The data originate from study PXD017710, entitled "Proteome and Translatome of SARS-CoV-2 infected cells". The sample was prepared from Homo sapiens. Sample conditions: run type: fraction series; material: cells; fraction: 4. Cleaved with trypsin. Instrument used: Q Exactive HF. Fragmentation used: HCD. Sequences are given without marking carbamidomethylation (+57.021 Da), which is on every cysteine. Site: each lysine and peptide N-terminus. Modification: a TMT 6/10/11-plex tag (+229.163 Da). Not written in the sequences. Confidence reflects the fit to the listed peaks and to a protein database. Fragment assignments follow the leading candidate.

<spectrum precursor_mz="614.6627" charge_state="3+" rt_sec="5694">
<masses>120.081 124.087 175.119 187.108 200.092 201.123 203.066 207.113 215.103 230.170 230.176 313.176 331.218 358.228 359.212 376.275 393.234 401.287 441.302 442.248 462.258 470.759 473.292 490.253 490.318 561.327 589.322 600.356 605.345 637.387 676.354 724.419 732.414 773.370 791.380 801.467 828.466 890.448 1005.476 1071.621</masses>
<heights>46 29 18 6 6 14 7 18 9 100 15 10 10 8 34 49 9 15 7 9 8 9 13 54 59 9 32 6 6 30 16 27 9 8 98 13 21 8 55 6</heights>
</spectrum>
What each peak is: [(376.275, "y1+"), (490.318, "y2+"), (637.387, "y3+"), (724.419, "y4+"), (359.212, "b1+"), (490.253, "b2+"), (589.322, "b3+"), (676.354, "b4+"), (791.380, "b5+"), (890.448, "b6+"), (1005.476, "b7+"), (473.292, "y2-NH3+"), (773.370, "b5-H2O+"), (331.218, "a1+"), (462.258, "a2+"), (561.327, "a3+"), (187.108, "int. VS"), (201.123, "int. LS"), (203.066, "int. SD"), (215.103, "int. DV"), (120.081, "F immonium"), (230.170, "cleaved tag")]
Sequence: EMVSDVDLSFNK 0.99
Chemical formula: C75[13C]8H134N16[15N]2O26S
Monoisotopic mass: 1840.9646 Da
Mass error: +0.9 ppm
Explained intensity: 76%
Backbone bonds with an ion: 11 of 11
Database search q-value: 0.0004
Source protein: Leucine-rich repeat-containing protein 40 (LRRC40, Q9H9A6)
Precursor neutral mass: 1840.966 Da
Residues whose order the peaks leave open: none